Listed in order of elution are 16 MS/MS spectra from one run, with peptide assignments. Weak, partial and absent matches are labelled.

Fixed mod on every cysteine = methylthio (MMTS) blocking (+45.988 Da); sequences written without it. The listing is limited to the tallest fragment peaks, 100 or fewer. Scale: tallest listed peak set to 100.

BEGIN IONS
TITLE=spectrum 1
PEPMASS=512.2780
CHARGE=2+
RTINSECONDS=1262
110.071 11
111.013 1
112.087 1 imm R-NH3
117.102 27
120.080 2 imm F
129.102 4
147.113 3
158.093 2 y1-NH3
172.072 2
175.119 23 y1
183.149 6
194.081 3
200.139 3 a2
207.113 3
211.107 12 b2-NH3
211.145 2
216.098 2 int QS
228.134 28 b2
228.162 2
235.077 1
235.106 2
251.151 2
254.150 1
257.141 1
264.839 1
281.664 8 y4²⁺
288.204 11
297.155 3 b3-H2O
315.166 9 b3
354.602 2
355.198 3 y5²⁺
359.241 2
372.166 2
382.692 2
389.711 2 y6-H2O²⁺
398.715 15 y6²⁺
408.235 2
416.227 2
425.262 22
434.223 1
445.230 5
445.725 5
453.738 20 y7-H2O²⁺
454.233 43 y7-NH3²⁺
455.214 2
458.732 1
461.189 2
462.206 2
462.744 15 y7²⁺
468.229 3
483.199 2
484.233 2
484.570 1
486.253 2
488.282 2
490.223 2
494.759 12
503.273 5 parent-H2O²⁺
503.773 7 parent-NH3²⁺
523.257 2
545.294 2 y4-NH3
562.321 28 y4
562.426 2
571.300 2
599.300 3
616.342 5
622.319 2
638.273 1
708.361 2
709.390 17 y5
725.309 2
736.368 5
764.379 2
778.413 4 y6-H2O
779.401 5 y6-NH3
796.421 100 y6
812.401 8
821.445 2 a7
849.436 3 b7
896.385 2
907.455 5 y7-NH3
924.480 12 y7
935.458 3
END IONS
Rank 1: VQSFQMKR (more likely than not, 75%)

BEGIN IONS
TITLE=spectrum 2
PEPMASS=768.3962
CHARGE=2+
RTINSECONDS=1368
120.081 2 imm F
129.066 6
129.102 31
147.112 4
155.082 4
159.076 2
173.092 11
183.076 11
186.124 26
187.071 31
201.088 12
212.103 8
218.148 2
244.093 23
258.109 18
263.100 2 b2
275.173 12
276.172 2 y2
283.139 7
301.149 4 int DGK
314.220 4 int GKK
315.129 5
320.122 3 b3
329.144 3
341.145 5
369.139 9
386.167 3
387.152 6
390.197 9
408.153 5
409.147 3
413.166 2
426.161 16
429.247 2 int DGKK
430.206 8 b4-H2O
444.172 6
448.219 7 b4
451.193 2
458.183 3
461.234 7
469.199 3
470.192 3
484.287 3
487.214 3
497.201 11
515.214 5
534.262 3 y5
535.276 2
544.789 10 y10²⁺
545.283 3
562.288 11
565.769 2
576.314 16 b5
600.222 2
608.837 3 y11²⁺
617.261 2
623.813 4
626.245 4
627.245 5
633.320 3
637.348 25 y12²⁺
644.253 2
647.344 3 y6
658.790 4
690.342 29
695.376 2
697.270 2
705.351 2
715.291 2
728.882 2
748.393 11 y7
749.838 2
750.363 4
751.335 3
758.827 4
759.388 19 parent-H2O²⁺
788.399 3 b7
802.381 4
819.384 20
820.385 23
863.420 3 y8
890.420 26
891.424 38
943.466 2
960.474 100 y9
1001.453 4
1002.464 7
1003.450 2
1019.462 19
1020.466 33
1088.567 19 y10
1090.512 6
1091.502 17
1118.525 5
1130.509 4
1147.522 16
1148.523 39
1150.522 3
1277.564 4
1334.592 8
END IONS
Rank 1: FDGKKPDTLGSNTR (almost certain, 99%)
Calculated monoisotopic mass: 1534.7740 Da
Matched intensity: 26%
Taxon: Rattus norvegicus
Probably co-isolated: EAGEGAEAEGATADGAK (2+, m/z 767.34): 147.112 y1, 201.088 b2, 218.148 y2, 258.109 b3, 275.173 y3, 387.152 b4, 390.197 y4, 444.172 b5, 461.234 y5, 633.320 y7, 644.253 b7, 690.342 y8, 715.291 b8, 819.384 y9, 890.420 y10, 1019.462 y11, 1147.522 y13

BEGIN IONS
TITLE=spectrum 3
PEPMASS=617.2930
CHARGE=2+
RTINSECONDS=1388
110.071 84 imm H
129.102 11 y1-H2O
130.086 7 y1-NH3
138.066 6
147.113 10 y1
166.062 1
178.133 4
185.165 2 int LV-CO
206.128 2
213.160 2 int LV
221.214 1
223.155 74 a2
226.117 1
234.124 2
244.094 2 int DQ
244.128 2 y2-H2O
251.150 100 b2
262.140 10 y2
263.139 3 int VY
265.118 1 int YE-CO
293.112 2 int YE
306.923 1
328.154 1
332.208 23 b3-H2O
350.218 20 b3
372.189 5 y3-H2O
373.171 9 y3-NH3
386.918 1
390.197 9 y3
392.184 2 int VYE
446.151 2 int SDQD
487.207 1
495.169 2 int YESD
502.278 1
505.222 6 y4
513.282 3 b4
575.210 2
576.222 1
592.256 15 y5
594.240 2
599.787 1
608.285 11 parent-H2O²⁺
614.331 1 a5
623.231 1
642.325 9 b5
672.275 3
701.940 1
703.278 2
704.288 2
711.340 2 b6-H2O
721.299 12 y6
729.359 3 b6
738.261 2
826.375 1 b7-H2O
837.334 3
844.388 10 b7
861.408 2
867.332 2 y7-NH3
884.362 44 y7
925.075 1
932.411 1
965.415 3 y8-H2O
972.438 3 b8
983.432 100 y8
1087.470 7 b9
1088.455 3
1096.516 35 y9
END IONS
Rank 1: HLVYESDQDK (almost certain, 99%)
Calculated monoisotopic mass: 1232.5673 Da
Matched intensity: 93%
Taxon: Rattus norvegicus

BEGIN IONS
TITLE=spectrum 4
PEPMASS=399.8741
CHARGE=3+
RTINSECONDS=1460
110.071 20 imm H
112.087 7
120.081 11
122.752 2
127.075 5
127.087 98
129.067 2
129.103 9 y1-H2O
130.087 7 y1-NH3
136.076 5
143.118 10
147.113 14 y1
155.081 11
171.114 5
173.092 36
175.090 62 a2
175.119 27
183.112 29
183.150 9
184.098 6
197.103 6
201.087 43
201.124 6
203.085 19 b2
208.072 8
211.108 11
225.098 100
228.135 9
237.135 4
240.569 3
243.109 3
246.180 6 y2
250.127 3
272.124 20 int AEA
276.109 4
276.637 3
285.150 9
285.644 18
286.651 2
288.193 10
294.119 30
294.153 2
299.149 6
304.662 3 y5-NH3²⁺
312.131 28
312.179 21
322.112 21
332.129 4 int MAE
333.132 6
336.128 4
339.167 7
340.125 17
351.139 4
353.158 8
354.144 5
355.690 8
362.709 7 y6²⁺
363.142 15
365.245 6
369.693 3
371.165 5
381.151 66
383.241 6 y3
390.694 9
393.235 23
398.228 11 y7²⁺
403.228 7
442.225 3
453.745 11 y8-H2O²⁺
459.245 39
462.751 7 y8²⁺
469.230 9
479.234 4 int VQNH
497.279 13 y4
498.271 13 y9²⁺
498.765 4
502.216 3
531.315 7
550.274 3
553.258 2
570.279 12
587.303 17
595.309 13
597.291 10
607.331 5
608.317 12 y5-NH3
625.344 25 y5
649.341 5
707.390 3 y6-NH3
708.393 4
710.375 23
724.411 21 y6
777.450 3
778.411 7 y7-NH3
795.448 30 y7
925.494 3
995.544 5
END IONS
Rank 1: AMAEAVQNHVK (almost certain, 99%)
Calculated monoisotopic mass: 1196.5972 Da
Matched intensity: 25%
Taxon: Rattus norvegicus

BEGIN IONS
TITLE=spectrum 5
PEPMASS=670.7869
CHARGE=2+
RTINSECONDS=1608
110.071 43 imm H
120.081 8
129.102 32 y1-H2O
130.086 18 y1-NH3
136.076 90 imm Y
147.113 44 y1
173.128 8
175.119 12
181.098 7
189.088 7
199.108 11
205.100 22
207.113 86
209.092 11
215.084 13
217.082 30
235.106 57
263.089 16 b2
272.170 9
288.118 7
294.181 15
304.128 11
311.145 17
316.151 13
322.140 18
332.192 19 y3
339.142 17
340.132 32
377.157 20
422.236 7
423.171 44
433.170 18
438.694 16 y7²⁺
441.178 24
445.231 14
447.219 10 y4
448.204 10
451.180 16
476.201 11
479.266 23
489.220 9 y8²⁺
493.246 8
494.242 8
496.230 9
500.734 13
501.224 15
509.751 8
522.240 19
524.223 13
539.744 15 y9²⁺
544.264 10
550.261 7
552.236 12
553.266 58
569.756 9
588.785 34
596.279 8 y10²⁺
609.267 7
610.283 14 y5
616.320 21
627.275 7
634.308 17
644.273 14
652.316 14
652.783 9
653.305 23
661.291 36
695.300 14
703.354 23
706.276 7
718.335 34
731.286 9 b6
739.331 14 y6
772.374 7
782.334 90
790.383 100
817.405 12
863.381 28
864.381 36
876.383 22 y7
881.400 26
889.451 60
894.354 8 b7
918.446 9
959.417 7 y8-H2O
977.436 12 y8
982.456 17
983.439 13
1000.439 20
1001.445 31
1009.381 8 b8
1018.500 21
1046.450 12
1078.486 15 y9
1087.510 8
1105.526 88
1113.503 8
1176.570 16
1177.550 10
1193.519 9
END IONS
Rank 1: CLTTHEYDGQK (almost certain, 99%)
Calculated monoisotopic mass: 1339.5537 Da
Matched intensity: 21%
Probably co-isolated: YASEVSSHGGAFK (2+, m/z 670.32): 235.106 b2, 294.181 y2, 322.140 b3, 451.180 b4, 616.320 y6, 703.354 y7, 790.383 y8, 889.451 y9, 1018.500 y10, 1046.450 b11, 1105.526 y11, 1176.570 y12, 1193.519 b12

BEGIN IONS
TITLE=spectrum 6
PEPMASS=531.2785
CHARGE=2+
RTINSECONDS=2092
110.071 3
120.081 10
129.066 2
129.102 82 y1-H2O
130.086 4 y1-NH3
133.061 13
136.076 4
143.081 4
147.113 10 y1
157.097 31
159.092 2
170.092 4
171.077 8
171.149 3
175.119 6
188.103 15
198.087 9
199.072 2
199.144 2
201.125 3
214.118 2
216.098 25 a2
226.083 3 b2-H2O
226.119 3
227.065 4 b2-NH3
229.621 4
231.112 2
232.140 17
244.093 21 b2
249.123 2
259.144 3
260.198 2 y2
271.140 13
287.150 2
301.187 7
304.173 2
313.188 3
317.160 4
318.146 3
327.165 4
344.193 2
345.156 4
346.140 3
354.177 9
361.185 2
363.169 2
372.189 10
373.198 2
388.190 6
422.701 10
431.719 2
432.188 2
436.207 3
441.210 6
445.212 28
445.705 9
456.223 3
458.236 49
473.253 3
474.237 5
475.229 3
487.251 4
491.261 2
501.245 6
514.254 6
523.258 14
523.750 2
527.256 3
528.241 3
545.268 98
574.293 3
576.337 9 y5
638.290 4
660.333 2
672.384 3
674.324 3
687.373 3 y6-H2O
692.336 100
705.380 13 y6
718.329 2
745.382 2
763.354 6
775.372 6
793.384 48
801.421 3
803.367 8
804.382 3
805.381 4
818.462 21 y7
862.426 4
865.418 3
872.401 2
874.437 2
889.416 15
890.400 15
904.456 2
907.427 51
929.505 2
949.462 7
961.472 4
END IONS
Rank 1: DQLESTQLK (highly likely, 90%)
Calculated monoisotopic mass: 1060.5401 Da
Matched intensity: 20%
Taxon: Rattus norvegicus
Probably co-isolated: GVNTFSPEGR (2+, m/z 532.26): 157.097 b2, 175.119 y1, 232.140 y2, 271.140 b3, 361.185 y3, 372.189 b4, 458.236 y4, 545.268 y5, 692.336 y6, 793.384 y7, 907.427 y8

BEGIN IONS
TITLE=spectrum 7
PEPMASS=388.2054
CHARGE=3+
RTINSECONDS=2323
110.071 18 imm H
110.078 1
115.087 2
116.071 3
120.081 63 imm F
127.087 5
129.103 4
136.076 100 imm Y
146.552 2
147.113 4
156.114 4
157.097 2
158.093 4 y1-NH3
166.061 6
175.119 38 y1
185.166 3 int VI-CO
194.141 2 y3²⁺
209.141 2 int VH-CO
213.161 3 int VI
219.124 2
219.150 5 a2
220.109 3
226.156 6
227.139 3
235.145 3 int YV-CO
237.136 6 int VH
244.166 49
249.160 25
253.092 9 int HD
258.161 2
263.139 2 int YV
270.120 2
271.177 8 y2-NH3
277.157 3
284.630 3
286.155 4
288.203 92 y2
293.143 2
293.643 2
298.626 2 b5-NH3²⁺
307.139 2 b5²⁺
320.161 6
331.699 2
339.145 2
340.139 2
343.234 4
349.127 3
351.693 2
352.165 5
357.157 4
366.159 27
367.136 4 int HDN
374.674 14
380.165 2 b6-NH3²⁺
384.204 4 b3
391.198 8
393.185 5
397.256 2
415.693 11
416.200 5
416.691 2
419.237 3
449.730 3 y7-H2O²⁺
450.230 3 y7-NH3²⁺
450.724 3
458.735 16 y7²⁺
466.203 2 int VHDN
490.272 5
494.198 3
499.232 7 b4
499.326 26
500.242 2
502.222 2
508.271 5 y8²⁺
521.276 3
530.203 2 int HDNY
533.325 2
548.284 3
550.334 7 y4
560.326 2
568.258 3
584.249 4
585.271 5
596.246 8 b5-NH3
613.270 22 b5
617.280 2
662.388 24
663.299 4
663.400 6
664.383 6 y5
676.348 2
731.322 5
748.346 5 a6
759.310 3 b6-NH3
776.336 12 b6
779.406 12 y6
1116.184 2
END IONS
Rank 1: FVHDNYVIR (almost certain, 99%)
Calculated monoisotopic mass: 1161.5931 Da
Matched intensity: 58%
Taxon: Rattus norvegicus

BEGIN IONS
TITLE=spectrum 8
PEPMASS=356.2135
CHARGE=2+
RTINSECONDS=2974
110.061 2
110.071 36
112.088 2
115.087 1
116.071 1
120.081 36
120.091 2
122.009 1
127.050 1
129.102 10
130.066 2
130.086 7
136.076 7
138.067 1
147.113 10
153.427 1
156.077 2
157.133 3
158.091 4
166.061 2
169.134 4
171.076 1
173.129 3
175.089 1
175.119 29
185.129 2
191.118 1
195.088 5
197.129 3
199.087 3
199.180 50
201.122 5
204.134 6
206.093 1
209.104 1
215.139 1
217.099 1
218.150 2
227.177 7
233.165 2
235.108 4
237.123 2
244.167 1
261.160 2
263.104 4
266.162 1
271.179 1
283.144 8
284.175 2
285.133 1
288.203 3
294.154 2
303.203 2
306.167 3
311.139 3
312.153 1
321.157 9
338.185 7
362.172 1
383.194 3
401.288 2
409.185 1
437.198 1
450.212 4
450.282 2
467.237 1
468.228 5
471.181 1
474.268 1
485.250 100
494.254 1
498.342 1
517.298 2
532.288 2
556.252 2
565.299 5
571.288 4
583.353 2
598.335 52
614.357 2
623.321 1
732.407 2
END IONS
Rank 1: no reliable match

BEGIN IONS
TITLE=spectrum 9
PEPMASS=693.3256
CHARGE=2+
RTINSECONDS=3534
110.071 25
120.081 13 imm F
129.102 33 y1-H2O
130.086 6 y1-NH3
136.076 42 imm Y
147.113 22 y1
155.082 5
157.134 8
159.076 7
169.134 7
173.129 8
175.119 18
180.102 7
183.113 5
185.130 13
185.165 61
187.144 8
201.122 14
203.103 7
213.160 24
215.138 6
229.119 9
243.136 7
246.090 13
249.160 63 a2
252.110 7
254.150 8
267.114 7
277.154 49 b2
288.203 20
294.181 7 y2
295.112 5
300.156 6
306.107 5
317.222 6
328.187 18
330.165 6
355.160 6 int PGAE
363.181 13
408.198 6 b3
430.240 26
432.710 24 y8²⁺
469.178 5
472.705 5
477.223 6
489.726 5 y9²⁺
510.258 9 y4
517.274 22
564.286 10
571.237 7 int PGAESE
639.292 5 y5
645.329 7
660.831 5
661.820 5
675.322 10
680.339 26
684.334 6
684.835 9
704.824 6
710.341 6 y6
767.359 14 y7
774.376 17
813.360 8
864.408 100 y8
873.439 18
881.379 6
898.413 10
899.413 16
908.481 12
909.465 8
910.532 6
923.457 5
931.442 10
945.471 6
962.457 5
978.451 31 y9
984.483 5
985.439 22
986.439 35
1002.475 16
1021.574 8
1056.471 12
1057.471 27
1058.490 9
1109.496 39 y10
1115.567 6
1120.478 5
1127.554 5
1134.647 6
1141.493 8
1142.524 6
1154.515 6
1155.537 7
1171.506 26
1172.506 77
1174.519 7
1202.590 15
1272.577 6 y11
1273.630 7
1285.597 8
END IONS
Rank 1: LYMNPGAESEFK (almost certain, 99%)
Calculated monoisotopic mass: 1384.6333 Da
Matched intensity: 34%
Taxon: Rattus norvegicus

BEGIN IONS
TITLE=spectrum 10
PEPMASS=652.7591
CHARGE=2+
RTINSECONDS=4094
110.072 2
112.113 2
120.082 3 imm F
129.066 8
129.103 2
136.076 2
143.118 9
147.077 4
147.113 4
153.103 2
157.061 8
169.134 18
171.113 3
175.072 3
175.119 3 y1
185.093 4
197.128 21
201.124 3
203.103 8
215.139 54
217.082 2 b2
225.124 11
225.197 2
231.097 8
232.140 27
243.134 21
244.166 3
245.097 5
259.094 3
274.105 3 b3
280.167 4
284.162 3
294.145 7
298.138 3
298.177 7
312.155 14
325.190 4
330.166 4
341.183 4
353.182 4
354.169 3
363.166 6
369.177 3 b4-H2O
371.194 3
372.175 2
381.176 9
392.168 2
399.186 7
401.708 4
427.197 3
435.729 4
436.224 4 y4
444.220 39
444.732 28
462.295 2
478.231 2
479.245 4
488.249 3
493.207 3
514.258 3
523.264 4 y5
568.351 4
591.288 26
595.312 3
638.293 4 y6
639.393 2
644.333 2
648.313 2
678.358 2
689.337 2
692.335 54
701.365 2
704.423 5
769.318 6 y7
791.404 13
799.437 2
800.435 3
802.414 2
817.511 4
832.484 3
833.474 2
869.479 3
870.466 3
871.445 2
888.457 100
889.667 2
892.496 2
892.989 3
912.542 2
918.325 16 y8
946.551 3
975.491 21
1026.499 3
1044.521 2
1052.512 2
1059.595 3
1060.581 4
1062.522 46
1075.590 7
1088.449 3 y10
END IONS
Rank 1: ESGICMDSGGFR (highly likely, 90%)
Calculated monoisotopic mass: 1303.4995 Da
Matched intensity: 6%
Taxon: Rattus norvegicus
Probably co-isolated: ELSSPVTFPDGR (2+, m/z 652.83): 232.140 y2, 243.134 b2, 330.166 b3, 444.220 y4, 591.288 y5, 692.335 y6, 791.404 y7, 888.457 y8, 975.491 y9, 1062.522 y10

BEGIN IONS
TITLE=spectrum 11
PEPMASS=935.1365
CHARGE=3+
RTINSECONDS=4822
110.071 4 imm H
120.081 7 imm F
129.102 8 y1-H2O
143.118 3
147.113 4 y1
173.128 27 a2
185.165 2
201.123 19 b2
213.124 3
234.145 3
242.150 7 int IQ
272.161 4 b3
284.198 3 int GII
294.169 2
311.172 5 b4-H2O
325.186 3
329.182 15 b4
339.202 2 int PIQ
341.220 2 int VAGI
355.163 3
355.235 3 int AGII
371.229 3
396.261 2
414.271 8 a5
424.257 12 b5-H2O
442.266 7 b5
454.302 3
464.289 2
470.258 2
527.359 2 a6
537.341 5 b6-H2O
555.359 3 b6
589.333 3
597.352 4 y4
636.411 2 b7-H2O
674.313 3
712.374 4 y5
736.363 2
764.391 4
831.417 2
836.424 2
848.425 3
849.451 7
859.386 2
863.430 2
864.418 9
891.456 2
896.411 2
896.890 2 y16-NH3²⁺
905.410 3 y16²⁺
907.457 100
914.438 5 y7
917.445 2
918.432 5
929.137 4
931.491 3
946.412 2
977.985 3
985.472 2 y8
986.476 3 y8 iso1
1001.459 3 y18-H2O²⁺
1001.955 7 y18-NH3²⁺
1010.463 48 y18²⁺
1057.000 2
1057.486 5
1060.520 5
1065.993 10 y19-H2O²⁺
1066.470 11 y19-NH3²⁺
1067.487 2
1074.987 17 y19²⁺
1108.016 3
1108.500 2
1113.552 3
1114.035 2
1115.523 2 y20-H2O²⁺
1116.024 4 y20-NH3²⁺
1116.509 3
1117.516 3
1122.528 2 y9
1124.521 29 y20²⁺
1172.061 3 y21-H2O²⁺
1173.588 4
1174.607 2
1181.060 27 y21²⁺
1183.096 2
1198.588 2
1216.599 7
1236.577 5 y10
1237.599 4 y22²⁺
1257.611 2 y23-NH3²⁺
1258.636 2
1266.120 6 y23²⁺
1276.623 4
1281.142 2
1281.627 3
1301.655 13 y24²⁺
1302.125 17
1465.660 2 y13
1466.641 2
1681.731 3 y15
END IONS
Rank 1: TVAGIIVEPIQSEGGDNHASDDFFRK at M+1 (highly likely, 90%)
Calculated monoisotopic mass: 2801.3620 Da
Matched intensity: 57%

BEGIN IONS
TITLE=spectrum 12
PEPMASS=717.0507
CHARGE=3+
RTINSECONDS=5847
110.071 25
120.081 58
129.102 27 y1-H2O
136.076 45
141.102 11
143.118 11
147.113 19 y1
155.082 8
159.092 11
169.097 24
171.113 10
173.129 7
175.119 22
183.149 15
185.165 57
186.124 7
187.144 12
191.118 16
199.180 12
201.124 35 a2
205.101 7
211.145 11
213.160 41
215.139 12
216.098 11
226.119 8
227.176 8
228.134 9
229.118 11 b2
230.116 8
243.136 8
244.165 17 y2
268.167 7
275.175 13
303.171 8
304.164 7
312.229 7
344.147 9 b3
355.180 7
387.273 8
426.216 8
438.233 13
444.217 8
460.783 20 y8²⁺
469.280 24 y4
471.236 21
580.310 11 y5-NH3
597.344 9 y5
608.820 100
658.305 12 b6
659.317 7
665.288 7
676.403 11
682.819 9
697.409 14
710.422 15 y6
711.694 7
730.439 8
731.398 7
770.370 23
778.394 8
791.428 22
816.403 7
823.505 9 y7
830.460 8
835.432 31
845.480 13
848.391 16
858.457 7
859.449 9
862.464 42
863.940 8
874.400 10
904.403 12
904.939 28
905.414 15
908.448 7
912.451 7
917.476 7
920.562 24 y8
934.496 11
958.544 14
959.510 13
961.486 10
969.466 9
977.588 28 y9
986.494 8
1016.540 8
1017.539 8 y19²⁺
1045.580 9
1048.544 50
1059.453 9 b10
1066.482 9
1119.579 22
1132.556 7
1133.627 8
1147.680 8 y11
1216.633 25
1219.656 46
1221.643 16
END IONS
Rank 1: DLDSQVSQEGLGPLLQPQPK (highly likely, 90%)
Calculated monoisotopic mass: 2148.1063 Da
Matched intensity: 19%
Taxon: Rattus norvegicus

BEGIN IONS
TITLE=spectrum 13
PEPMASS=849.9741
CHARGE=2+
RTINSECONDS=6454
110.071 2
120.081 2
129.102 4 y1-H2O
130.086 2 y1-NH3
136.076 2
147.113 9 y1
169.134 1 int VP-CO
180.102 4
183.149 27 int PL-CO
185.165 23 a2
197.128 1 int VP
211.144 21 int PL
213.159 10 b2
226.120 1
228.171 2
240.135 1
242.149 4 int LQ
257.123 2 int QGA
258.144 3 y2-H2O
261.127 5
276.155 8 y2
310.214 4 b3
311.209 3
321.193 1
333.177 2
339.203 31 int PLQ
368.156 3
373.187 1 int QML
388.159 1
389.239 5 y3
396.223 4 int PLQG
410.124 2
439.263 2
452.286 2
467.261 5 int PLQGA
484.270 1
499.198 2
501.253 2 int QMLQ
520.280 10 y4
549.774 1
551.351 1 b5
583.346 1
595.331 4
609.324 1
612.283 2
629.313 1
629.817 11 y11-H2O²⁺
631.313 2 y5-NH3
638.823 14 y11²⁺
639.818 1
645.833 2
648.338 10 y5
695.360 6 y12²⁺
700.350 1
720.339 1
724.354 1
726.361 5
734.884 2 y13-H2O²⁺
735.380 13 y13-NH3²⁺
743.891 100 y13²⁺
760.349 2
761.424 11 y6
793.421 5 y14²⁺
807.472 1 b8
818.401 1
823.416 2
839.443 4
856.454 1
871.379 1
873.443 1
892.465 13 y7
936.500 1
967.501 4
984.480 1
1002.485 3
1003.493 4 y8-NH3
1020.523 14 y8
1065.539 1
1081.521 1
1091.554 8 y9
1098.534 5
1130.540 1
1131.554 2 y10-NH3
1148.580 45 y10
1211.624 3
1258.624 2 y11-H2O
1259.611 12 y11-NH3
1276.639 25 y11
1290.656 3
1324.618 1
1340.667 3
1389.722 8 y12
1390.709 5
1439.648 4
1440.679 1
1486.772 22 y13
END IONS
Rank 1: IVPLQGAQMLQMLEK (almost certain, 99%)
Calculated monoisotopic mass: 1697.9208 Da
Matched intensity: 82%
Taxon: Rattus norvegicus
Probably co-isolated: LM[Oxidation]CPQEIVDYIADK (2+, m/z 850.40): 261.127 b2, 333.177 y3, 410.124 b3, 609.324 y5, 724.354 y6, 823.416 y7, 936.500 y8, 1065.539 y9, 1290.656 y11, 1439.648 y12

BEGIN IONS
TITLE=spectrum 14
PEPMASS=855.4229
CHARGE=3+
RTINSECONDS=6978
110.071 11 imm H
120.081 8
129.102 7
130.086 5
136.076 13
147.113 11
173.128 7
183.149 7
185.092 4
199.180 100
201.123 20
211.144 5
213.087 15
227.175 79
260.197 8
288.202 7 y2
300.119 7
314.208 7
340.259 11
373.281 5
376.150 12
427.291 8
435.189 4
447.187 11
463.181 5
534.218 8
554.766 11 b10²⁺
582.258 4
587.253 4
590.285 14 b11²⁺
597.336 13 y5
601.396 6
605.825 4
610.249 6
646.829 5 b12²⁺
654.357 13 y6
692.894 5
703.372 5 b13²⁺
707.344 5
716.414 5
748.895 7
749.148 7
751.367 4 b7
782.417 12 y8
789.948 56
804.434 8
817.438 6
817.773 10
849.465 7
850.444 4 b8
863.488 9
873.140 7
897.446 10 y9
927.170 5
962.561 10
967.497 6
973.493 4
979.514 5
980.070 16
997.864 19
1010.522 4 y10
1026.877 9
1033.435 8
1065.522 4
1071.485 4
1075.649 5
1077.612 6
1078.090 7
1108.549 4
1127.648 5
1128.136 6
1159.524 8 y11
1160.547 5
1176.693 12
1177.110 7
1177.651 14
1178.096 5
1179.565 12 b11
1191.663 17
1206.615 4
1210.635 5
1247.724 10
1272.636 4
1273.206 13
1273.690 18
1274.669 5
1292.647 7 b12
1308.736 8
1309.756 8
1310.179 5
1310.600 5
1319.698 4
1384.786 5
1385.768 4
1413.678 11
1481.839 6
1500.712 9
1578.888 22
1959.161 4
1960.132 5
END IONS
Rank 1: NVGHTLEVEEALLCLDGAGPPDLR (highly likely, 90%)
Calculated monoisotopic mass: 2563.2411 Da
Matched intensity: 14%
Taxon: Rattus norvegicus

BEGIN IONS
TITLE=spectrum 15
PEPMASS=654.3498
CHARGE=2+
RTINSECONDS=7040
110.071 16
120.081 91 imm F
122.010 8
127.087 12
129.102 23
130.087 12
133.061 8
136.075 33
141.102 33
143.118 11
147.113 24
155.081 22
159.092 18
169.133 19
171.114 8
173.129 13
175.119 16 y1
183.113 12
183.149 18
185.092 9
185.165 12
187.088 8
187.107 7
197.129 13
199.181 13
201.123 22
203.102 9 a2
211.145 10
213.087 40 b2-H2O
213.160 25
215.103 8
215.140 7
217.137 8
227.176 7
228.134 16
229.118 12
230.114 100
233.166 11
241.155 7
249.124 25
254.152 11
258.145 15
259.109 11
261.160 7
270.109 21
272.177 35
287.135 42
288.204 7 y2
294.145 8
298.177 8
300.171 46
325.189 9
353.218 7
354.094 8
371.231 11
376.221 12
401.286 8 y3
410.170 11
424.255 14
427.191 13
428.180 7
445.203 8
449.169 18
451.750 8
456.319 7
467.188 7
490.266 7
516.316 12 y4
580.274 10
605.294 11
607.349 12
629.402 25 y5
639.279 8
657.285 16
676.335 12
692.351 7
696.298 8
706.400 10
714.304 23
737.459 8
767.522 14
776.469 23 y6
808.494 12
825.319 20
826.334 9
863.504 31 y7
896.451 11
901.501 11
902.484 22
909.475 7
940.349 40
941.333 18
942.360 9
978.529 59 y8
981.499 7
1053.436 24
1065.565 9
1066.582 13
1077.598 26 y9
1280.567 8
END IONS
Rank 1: ETVDSFLDLLR (almost certain, 99%)
Calculated monoisotopic mass: 1306.6769 Da
Matched intensity: 21%
Taxon: Rattus norvegicus

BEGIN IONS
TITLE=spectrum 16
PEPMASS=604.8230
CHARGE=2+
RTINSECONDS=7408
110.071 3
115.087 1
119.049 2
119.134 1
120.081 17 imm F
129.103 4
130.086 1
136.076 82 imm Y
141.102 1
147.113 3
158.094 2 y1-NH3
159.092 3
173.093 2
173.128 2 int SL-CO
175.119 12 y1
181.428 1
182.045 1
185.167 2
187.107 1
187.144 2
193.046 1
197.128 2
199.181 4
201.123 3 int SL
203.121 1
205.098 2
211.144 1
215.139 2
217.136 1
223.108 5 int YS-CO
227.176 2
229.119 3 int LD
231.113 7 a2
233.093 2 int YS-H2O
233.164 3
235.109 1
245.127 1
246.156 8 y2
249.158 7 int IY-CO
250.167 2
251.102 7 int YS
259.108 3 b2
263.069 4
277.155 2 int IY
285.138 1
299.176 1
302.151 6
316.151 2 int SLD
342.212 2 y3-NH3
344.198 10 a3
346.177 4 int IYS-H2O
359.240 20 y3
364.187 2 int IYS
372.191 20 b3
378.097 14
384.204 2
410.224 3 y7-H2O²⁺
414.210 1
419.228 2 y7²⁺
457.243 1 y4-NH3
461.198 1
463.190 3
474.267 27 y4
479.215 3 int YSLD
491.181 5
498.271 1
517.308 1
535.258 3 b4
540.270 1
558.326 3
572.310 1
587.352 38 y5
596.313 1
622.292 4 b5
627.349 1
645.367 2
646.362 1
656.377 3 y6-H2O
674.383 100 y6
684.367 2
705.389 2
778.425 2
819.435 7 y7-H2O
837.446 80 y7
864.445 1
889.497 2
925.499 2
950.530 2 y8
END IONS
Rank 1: [Gln->pyro-Glu]-QFIYSLDLAR (almost certain, 99%)
Calculated monoisotopic mass: 1207.6237 Da
Matched intensity: 81%
Taxon: Rattus norvegicus

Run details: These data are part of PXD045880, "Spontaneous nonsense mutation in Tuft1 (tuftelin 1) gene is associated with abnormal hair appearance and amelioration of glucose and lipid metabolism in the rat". Sample organism: Rattus norvegicus. Recorded for this sample: strain: BXH6 recombinant inbred; material: liver; genotype: wild type. Digestion protease: trypsin. Note that the data were acquired on Orbitrap Exploris 480 with HCD fragmentation.